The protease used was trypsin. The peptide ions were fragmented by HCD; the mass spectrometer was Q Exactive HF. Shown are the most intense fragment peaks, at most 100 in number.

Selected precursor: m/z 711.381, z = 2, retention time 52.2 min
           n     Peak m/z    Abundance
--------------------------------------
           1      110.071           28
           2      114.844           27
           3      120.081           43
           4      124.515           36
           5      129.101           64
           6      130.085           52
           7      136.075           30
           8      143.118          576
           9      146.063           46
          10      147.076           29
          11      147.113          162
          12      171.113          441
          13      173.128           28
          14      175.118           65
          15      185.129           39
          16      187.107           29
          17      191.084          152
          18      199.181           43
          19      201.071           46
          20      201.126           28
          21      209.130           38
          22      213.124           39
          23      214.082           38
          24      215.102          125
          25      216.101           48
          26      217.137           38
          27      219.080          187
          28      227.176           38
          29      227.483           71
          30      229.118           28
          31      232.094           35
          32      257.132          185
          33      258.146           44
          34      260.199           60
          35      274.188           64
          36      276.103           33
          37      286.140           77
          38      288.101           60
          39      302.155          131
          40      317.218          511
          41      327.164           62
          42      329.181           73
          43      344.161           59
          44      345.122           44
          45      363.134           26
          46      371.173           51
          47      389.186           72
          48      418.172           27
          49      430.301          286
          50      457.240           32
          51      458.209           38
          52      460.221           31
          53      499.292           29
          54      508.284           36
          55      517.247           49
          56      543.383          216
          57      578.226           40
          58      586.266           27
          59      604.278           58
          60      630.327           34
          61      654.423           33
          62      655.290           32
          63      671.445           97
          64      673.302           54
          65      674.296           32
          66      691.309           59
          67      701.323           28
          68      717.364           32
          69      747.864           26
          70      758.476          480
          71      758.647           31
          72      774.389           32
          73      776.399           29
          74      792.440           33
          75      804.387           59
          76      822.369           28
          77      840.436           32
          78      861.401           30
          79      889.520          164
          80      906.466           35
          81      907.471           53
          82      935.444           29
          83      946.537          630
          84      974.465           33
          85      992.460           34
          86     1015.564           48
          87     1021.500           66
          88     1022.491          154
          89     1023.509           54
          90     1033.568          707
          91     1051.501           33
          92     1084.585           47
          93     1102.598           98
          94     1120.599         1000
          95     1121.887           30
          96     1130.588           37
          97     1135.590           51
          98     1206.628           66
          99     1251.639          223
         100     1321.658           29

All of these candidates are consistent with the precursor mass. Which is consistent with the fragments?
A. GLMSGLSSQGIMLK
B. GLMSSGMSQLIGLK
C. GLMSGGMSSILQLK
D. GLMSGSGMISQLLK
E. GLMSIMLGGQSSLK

B

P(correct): 99%
Marked peaks: 129.101 = y1-H2O, 130.085 = y1-NH3, 143.118 = a2, 147.113 = y1, 171.113 = b2, 191.084 = int(MS-CO), 199.181 = int(LI-CO), 201.071 = int(MS-H2O), 214.082 = int(SSG-H2O), 219.080 = int(MS), 227.176 = int(LI), 232.094 = int(SSG), 260.199 = y2, 276.103 = int(SGM), 302.155 = b3, 317.218 = y3, 329.181 = int(SQL), 363.134 = int(MSSG), 371.173 = b4-H2O, 389.186 = b4, 430.301 = y4, 458.209 = b5-H2O, 460.221 = int(MSQL), 508.284 = y10-H2O++, 543.383 = y5, 654.423 = y6-NH3, 671.445 = y6, 758.476 = y7, 889.520 = y8, 946.537 = y9, 992.460 = b10, 1015.564 = y10-H2O, 1033.568 = y10, 1102.598 = y11-H2O, 1120.599 = y11, 1251.639 = y12